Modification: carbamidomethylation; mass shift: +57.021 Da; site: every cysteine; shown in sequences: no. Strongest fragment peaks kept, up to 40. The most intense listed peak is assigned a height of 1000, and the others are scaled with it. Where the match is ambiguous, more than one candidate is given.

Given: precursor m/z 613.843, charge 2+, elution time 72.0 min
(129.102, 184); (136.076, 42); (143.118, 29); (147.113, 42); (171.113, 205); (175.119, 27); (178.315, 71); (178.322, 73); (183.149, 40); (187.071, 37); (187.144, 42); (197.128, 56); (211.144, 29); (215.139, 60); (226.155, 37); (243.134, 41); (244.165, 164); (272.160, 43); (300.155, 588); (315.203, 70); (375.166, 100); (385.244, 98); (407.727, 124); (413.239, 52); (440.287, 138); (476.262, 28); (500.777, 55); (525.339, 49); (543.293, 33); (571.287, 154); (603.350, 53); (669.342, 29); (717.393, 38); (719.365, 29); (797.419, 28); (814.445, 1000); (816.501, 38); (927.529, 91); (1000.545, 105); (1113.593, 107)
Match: LGEIPNYPVPK
Estimated confidence: confident
PTMs: none
Chemical formula: C58H91N13O16
Share of listed intensity explained: 85%
Cleavages seen: 9 of 10
Precursor neutral mass: 1225.671 Da
Order not fixed by the main ion series: P8-V9
Matched peaks: 129.102 = y1-H2O, 136.076 = imm Y, 143.118 = a2, 147.113 = y1, 171.113 = b2, 183.149 = internal IP-CO, 187.071 = internal GE, 197.128 = internal PV, 211.144 = internal IP, 215.139 = internal EI-CO, 226.155 = y2-H2O, 243.134 = internal EI, 244.165 = y2, 272.160 = a3, 300.155 = b3, 375.166 = internal PNY, 385.244 = a4, 407.727 = y7 2+, 413.239 = b4, 440.287 = y4, 571.287 = internal PNYPV, 603.350 = y5, 717.393 = y6, 797.419 = y7-NH3, 814.445 = y7, 927.529 = y8, 1113.593 = y10

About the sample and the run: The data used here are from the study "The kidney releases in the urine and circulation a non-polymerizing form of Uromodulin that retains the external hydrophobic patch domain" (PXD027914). The digest was prepared with trypsin. Fragmentation type: HCD.